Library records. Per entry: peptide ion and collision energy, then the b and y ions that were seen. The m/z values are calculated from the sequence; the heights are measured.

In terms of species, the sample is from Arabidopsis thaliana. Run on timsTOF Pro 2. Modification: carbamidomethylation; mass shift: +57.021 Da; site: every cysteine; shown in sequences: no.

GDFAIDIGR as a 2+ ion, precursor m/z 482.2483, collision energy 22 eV
320.124 54 b3
345.224 431 y3
391.161 592 b4
460.251 999 y4
504.245 275 b5
573.336 479 y5
644.373 550 y6
791.441 395 y7

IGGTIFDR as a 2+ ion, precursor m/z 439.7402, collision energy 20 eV
437.214 313 y3
550.298 150 y4
589.334 272 b6
651.346 999 y5
708.367 761 y6
765.389 951 y7

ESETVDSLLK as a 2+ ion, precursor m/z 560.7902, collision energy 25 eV
260.197 919 y2
460.313 908 y4
575.340 999 y5
674.408 989 y6
775.456 636 y7
904.499 202 y8

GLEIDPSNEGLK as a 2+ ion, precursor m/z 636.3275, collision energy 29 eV
528.266 760 b5
560.304 850 y5
744.389 403 y7
859.416 731 y8
972.500 999 y9
1012.458 656 b10
1101.542 522 y10

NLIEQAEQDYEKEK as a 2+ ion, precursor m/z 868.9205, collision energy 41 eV
341.218 639 b3
598.320 727 b5
669.357 404 b6
696.356 470 y5
811.383 676 y6
939.442 999 y7
1068.484 573 y8
1139.521 382 y9
1267.580 610 y10
1396.623 198 y11
1509.707 235 y12

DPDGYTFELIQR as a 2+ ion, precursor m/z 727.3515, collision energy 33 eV
213.087 944 b2
303.178 743 y2
328.114 688 b3
385.135 676 b4
529.346 999 y4
548.199 591 b5
649.246 231 b6
658.388 414 y5
796.315 262 b7
805.457 505 y6
906.504 615 y7
925.357 500 b8
1126.589 524 y9
1241.616 360 y10

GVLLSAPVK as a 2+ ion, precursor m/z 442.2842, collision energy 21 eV
270.181 850 b3
343.234 991 y3
414.271 999 y4
501.303 543 y5
614.387 417 y6
727.471 370 y7

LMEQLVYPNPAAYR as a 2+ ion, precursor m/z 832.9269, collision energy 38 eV
502.233 856 b4
577.309 591 y5
615.317 435 b5
714.385 686 b6
788.405 999 y7
877.449 190 b7
951.468 265 y8
1050.537 578 y9
1163.621 313 y10
1256.634 788 b11
1291.679 340 y11

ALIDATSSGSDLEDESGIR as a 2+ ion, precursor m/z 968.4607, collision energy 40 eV
413.239 827 b4
484.277 737 b5
672.356 868 b7
805.369 464 y7
1033.480 535 y9
1120.512 646 y10
1177.533 696 y11
1264.565 999 y12
1351.597 596 y13
1452.645 848 y14